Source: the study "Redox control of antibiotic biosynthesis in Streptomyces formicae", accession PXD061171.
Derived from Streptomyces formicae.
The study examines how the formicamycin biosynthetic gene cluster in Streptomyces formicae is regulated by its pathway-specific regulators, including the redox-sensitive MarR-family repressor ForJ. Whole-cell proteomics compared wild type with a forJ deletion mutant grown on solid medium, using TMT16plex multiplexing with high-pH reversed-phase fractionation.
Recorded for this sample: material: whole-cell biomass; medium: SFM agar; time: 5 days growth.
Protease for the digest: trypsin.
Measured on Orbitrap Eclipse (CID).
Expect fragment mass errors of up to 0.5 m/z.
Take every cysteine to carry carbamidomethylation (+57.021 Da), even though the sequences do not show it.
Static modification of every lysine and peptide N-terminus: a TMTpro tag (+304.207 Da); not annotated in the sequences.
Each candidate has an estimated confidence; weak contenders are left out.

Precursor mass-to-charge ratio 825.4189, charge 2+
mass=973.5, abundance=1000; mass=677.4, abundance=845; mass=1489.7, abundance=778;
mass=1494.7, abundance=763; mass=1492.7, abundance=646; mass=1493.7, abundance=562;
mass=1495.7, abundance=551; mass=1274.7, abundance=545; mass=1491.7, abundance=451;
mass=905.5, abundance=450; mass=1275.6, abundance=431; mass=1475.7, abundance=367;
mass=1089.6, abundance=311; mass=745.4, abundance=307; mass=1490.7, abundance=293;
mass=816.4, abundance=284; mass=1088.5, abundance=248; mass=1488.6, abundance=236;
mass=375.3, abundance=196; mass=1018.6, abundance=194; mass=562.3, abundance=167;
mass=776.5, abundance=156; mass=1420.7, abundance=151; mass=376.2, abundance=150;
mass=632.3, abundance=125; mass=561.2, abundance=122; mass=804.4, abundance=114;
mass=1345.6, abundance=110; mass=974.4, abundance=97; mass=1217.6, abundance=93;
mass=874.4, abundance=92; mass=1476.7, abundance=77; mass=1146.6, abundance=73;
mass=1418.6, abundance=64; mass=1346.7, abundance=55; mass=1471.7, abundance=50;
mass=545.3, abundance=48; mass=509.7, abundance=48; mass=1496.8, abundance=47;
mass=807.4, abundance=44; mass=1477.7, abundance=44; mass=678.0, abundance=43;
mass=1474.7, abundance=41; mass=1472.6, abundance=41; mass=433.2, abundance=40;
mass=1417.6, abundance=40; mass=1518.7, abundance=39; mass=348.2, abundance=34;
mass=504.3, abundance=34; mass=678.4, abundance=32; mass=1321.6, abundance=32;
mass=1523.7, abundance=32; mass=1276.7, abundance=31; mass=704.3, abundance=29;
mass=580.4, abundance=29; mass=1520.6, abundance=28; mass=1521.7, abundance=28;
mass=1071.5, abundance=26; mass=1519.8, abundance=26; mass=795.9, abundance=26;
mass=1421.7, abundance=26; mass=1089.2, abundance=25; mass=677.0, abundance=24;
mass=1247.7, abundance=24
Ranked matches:
- AGEDVELAGEAER | 0.99
Modified residues: only the fixed ones
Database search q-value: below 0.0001
Precursor neutral mass: 1648.823 Da
Annotation: y3 375.3; y4 504.3; y5 561.2; y6 632.3; y7 745.4; y8 874.4; y9 973.5; y10 1088.5; y11 1217.6; y12 1274.7; b1 376.2; b2 433.2; b3 562.3; b4 677.4; b5 776.5; b6 905.5; b7 1018.6; b8 1089.6; b9 1146.6; b11 1346.7; b12 1475.7; a1 348.2; a10 1247.7; parent-H2O(2+) 816.4; y9 isotope 974.4; b12 isotope 1476.7